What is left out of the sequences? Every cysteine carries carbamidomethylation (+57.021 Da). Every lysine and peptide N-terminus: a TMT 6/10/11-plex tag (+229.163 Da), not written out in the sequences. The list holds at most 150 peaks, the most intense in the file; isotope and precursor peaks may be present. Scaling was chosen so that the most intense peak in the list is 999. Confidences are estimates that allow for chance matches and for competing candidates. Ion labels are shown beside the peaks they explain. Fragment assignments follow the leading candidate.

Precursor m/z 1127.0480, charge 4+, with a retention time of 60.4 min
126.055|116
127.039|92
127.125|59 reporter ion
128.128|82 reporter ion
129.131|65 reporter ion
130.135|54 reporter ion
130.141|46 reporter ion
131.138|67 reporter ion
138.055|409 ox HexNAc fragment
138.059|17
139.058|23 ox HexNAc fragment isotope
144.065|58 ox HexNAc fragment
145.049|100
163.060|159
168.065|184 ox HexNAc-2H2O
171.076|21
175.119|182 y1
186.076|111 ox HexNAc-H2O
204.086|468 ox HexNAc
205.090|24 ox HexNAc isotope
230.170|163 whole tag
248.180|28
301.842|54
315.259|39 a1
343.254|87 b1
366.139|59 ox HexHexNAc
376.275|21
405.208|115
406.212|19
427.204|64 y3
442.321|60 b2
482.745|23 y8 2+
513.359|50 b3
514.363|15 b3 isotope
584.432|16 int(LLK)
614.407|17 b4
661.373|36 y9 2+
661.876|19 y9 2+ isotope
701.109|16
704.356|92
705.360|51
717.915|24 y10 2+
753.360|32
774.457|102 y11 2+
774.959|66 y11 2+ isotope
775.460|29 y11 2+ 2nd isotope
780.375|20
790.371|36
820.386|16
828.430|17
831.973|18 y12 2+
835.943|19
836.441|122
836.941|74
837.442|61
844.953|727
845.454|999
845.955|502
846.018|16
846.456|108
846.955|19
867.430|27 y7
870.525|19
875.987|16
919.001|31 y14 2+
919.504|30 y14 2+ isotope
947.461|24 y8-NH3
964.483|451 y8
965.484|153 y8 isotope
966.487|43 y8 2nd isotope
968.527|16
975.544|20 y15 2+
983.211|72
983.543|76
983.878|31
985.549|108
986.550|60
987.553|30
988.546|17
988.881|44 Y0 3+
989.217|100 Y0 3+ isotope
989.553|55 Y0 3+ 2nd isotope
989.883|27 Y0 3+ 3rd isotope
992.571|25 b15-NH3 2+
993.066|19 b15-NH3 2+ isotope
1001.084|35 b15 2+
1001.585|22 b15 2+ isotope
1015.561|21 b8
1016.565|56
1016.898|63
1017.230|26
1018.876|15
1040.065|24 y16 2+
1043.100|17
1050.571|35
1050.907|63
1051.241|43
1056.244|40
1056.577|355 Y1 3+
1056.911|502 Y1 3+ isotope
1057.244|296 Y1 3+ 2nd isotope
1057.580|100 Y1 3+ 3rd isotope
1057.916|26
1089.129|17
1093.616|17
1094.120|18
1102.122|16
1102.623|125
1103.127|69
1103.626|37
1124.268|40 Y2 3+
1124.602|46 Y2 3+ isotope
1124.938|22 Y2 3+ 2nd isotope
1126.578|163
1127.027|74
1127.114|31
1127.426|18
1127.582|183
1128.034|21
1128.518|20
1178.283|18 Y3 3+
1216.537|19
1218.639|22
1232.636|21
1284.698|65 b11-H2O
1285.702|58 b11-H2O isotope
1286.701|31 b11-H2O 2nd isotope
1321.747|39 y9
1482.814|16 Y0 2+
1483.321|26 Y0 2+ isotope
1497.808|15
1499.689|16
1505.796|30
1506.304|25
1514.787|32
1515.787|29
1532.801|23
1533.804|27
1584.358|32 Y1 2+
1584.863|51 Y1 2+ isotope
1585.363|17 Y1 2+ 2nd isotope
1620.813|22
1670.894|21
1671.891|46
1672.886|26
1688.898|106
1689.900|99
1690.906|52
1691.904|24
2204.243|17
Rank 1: LVATN(HexNAc2Hex7)GTELSSDLLKPPTIEHDR
Estimated confidence: 90%
Formula: C182[13C]8H316N34[15N]2O87; Explained intensity: 48%; Protein: Hemocyanin type 2 (A0A7R6MNQ8); Residues: 2847-2869; Measured neutral mass: 4504.163 Da; Order taken from the database: N5-T7, P17-E20, H21-D22

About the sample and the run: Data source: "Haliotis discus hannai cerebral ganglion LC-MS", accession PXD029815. This one is from Haliotis discus hannai. Experimental condition: run type: fraction series; material: cerebral ganglion; time of day: 00:00 (group D) and 12:00 (group L) mixed in TMT set. enzyme=trypsin. The peptide ions were fragmented by HCD; the mass spectrometer was LTQ FT.